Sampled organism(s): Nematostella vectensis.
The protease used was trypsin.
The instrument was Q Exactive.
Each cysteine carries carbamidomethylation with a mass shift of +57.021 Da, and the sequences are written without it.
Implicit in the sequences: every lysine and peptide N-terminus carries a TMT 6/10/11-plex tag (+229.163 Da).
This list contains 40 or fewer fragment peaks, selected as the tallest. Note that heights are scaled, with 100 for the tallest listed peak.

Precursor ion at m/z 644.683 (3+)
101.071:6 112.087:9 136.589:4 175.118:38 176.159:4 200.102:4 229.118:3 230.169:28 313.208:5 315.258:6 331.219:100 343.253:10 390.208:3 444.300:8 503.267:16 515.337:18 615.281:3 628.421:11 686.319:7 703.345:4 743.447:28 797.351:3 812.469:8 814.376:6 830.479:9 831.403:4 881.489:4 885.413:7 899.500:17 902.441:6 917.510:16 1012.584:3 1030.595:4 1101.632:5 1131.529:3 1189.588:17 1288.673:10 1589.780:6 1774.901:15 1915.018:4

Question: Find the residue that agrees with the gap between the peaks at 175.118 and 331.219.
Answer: A difference of 156.101 is observed; it matches arginine (R), residue mass 156.101.

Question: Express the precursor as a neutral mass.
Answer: 1931.027 Da, obtained as 3 × (m/z − 1.00728).

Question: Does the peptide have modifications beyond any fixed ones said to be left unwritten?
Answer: Nope.

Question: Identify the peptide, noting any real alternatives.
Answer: ITALDSSLAQAEGDRR
Chance of being right: 0.99

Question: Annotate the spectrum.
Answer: 101.071 (Imm-Q), 112.087 (Imm-R-NH3), 175.118 (y1), 200.102 (int. AQ), 229.118 (int. LD), 230.169 (cleaved tag), 313.208 (y2-H2O), 315.258 (a1), 331.219 (y2), 343.253 (b1), 444.300 (b2), 503.267 (y4), 515.337 (b3), 615.281 (y5-NH3), 628.421 (b4), 686.319 (y6-NH3), 703.345 (y6), 743.447 (b5), 812.469 (b6-H2O), 814.376 (y7-NH3), 830.479 (b6), 831.403 (y7), 885.413 (y8-NH3), 899.500 (b7-H2O), 902.441 (y8), 917.510 (b7), 1012.584 (b8-H2O), 1030.595 (b8), 1101.632 (b9), 1189.588 (y11), 1589.780 (y15)